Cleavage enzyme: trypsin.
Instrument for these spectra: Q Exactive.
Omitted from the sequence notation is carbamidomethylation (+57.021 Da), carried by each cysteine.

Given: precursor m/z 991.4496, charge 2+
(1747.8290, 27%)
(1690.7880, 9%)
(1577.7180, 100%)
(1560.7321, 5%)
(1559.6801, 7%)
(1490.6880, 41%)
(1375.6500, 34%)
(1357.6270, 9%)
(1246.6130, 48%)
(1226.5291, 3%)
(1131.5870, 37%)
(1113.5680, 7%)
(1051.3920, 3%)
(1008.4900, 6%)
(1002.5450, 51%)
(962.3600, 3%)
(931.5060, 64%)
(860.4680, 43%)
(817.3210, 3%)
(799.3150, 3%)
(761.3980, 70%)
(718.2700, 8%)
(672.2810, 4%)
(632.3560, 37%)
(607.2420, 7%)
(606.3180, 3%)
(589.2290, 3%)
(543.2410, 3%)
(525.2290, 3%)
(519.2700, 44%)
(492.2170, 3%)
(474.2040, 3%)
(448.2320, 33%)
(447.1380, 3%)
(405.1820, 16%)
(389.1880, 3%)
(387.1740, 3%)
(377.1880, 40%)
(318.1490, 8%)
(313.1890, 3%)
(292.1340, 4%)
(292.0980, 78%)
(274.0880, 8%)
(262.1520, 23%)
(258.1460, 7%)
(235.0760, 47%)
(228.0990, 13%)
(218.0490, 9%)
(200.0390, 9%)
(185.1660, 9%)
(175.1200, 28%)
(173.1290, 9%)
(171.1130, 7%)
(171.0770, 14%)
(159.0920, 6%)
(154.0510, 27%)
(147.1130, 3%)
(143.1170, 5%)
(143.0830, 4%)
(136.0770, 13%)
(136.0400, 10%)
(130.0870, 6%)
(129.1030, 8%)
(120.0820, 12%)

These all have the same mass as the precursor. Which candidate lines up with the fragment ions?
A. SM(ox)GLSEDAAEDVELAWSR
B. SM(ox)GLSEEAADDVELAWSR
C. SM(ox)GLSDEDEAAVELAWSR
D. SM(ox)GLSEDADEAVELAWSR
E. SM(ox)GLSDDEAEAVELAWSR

The answer is C. Matched b and y fragment ions: 16 for A, 15 for B, 22 for C, 18 for D and 20 for E.

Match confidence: 0.99
Fragment assignments: 143.0830 = internal AA, 143.1170 = internal GL-CO, 159.0920 = immonium W, 171.0770 = b2-CH4SO+, 171.1130 = internal GL, 175.1200 = y1+, 228.0990 = b3-CH4SO+, 235.0760 = b2+, 258.1460 = internal GLS, 262.1520 = y2+, 274.0880 = b3-H2O+, 292.0980 = b3+, 318.1490 = internal M(ox)GL, 377.1880 = a4+, 387.1740 = b4-H2O+, 405.1820 = b4+, 447.1380 = internal SDED, 448.2320 = y3+, 474.2040 = b5-H2O+, 492.2170 = b5+, 519.2700 = y4+, 543.2410 = b6-CH4SO+, 589.2290 = b6-H2O+, 607.2420 = b6+, 632.3560 = y5+, 718.2700 = b7-H2O+, 761.3980 = y6+, 860.4680 = y7+, 931.5060 = y8+, 1002.5450 = y9+, 1051.3920 = b10+, 1113.5680 = y10-H2O+, 1131.5870 = y10+, 1246.6130 = y11+, 1375.6500 = y12+, 1490.6880 = y13+, 1577.7180 = y14+, 1690.7880 = y15+, 1747.8290 = y16+